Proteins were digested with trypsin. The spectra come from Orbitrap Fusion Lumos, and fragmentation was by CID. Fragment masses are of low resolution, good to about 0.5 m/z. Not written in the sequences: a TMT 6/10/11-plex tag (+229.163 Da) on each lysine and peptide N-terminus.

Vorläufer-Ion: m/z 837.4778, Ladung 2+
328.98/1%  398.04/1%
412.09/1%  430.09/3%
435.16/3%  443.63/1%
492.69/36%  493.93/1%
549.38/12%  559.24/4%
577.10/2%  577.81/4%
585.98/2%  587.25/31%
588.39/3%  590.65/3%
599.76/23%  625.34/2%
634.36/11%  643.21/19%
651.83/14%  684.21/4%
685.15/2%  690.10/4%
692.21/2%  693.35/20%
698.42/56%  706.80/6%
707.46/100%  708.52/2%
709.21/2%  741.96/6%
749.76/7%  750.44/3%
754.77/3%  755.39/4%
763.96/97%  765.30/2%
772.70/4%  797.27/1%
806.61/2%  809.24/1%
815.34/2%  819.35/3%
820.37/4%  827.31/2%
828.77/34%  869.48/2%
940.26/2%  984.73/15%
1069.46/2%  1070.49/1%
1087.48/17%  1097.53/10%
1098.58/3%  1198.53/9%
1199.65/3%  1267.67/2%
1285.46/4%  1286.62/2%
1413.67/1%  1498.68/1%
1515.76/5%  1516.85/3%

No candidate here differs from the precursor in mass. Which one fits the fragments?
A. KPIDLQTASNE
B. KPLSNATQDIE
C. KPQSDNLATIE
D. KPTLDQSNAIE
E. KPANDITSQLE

E, i.e. KPANDITSQLE.

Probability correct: 99%
Fragment annotation: y6 = 690.10; y10 = 1087.48; b1 = 587.25; b2 = 684.21; b3 = 755.39; b5 = 984.73; b5^2 = 492.69; b6 = 1097.53; b6^2 = 549.38; b7 = 1198.53; b7^2 = 599.76; b8 = 1285.46; b8^2 = 643.21; b9 = 1413.67; b9^2 = 707.46; b10^2 = 763.96; b8-H2O = 1267.67; b8-H2O^2 = 634.36; b9-H2O^2 = 698.42; p-H2O^2 = 828.77; b1 isotope = 588.39; b2 isotope = 685.15; b6 isotope = 1098.58; b7 isotope = 1199.65; b8 isotope = 1286.62